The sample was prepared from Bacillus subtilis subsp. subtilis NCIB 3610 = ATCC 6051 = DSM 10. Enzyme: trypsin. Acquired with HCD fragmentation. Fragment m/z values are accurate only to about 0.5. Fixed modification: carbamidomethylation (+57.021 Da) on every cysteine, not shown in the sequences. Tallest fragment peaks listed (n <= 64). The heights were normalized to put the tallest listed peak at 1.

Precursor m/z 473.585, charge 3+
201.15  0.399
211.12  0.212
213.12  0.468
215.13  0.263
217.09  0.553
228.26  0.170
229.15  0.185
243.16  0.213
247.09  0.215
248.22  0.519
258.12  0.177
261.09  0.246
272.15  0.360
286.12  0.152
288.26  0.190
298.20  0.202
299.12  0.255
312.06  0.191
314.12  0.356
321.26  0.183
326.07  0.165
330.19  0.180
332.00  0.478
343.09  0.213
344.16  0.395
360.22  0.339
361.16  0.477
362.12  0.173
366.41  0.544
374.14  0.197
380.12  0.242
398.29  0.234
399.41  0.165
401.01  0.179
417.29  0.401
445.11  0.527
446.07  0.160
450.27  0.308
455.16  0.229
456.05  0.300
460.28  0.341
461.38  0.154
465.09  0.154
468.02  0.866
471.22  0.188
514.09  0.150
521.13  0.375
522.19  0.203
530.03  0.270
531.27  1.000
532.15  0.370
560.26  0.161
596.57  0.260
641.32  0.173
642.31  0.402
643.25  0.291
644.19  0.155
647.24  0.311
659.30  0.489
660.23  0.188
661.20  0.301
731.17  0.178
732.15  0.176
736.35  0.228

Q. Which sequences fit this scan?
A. DTDLSEVQAVLTK (confidence 99%)

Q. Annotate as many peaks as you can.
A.
b2 217.09
y2 248.22
y6(2+) 330.19
b3 332.00
y3 361.16
b4 445.11
b4 iso1 446.07
y4 460.28
b5-H2O 514.09
y5 531.27
y6 659.30
y6 iso1 660.23
b6 661.20

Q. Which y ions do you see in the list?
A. y2, y3, y4, y5 and y6.

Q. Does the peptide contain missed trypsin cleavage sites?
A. It has none.

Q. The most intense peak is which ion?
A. You are looking at y5 at m/z 531.27, which corresponds to the last 5 residues (AVLTK), charge 1+.

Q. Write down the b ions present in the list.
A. b2, b3, b4 and b6.